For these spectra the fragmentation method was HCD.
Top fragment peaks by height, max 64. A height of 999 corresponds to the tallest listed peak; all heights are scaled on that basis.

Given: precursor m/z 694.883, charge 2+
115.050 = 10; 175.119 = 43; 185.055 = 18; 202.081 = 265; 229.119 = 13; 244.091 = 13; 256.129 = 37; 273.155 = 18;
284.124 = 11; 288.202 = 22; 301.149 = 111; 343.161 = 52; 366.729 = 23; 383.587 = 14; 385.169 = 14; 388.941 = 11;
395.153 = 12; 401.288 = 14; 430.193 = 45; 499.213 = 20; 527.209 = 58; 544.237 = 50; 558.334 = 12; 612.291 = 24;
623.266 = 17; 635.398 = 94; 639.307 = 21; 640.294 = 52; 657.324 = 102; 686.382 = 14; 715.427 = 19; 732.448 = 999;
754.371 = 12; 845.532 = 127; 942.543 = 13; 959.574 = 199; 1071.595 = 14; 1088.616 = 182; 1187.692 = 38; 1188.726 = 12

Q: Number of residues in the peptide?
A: The peptide is 12 residues long.

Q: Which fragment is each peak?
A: 732.448 y6, 202.081 b2, 959.574 y8, 1088.616 y9, 845.532 y7, 301.149 b3, 657.324 b6, 635.398 y5, 527.209 b5-NH3, 640.294 b6-NH3, 343.161 int(NVE), 544.237 b5, 430.193 b4, 175.119 y1, 1187.692 y10, 366.729 y6 2+, 288.202 y2, 639.307 b6-H2O, 715.427 y6-NH3, 185.055 b2-NH3, 273.155 a3, 686.382 p-NH3 2+, 1071.595 y9-NH3, 401.288 y3, 229.119 int(VE), 244.091 int(EN), 942.543 y8-NH3, 754.371 b7, 284.124 b3-NH3

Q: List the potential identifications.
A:
  SNVENLPPHIIR [high, 99%]

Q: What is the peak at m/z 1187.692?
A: The ion y10 gives the peak at m/z 1187.692; it corresponds to the last 10 residues (VENLPPHIIR), charge 1+.

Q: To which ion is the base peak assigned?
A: The peak at m/z 732.448 is assigned to y6, which represents the last 6 residues (PPHIIR), charge 1+.

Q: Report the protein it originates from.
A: Ubiquitin-conjugating enzyme E2 S (UBE2S, Q16763), residues 3 to 14.